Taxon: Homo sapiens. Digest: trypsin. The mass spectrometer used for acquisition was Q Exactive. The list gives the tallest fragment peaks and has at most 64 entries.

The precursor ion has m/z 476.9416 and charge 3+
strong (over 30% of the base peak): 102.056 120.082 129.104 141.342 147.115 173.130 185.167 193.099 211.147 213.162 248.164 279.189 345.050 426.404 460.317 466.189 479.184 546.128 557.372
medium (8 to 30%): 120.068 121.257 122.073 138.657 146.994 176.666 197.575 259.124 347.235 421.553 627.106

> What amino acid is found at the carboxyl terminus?
That is lysine (K).

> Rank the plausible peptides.
- VLSNTEDLPLVTK	0.99

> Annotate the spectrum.
102.056 Imm-E
129.104 y1-H2O
147.115 y1
185.167 a2
213.162 b2
248.164 y2
279.189 y5²⁺
347.235 y3
460.317 y4
557.372 y5

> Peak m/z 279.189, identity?
Ion: y5²⁺. m/z: 279.189. Corresponds to the last 5 residues (PLVTK), charge 2+.

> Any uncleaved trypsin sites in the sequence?
No site was missed.

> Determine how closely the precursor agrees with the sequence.
Calculated m/z: 476.9363; error: +11.0 ppm.